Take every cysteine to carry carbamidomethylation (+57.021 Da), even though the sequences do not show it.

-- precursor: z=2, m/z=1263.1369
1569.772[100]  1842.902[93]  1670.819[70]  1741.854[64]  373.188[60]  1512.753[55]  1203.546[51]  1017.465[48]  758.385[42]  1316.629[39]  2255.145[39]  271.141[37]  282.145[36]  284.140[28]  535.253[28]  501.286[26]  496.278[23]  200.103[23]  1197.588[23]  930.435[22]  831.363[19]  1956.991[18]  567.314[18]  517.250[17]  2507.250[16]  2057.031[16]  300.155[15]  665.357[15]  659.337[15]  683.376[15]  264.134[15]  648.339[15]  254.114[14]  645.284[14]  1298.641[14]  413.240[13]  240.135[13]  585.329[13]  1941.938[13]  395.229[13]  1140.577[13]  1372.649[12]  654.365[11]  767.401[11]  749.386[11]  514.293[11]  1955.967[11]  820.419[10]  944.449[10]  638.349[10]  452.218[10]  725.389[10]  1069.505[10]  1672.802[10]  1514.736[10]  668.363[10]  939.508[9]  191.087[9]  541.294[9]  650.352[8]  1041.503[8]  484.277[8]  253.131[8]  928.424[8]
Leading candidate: QAAPTTLTATGPVLWSGDGAEKPWA
Confidence: secure
Theoretical neutral mass: 2524.2598 Da
Error: -0.2 ppm
Bonds covered: 15 of 24
Organism: Streptomyces rimosus
Neutral mass: 2524.259 Da
Order not shown by the fragments: Q1-A2, P4-T5, T6-L7, P12-V13, G17-D18, G19-E21, P23-A25
Fragment assignments: 373.188 y3 | 501.286 y4 | 758.385 y7 | 930.435 y9 | 1017.465 y10 | 1203.546 y11 | 1316.629 y12 | 1512.753 y14 | 1569.772 y15 | 1670.819 y16 | 1741.854 y17 | 1842.902 y18 | 2057.031 y20 | 2255.145 y22 | 200.103 b2 | 271.141 b3 | 683.376 b7 | 253.131 b3-H2O | 254.114 b3-NH3 | 452.218 b5-NH3 | 665.357 b7-H2O | 767.401 b8-NH3 | 240.135 internal AAP | 282.145 internal PTT-H2O | 284.140 internal PW | 300.155 internal PTT | 413.240 internal PTTL | 585.329 internal PTTLTA

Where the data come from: Derived from Streptomyces rimosus subsp. rimosus. Digestion of the proteins employed trypsin. Tandem mass spectra were obtained on Q Exactive HF. Fragment m/z values are singly charged equivalents where a charge could be assigned, and as recorded otherwise.